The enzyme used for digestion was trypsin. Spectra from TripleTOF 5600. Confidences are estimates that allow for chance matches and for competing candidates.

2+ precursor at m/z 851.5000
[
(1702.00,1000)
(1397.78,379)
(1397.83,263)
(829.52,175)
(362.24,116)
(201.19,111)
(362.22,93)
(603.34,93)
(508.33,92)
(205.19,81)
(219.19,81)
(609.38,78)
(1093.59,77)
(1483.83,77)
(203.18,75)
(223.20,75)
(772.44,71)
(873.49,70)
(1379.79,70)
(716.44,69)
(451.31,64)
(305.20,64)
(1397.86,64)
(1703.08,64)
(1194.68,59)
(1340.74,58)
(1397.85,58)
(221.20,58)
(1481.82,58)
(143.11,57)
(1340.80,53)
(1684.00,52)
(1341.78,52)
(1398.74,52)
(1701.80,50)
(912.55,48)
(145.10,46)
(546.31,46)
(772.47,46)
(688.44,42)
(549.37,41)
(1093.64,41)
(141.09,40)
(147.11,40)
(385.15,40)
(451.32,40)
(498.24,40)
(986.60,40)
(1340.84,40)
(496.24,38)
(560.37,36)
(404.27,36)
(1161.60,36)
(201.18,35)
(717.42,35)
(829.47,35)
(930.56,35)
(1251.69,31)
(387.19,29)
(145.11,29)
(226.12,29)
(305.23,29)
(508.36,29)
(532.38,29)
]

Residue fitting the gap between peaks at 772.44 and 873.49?
Taking the difference yields 101.05, in agreement with threonine (T), residue mass 101.05.

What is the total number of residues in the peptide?
The peptide is 11 residues long.

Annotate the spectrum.
451.32 = y1 +K[+304.2054], 508.33 = y2 +G, 609.38 = y3 +T, 772.44 = y4 +Y, 873.49 = y5 +T, 986.60 = y6 +L, 1340.80 = y10, 362.24 = b1 +[+304.2054]-G, 546.31 = b3 +PS, 603.34 = b4 +G, 716.44 = b5 +L, 829.52 = b6 +L, 930.56 = b7 +T, 1093.64 = b8 +Y, 1194.68 = b9 +T, 1251.69 = b10 +G, 912.55 = b7-H2O, 1702.00 = prec

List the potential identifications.
* [+304.2054]-GPSGLLTYTGK[+304.2054] (almost certain)

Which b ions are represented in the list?
b1, b3, b4, b5, b6, b7, b8, b9 and b10.

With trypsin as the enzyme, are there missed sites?
No.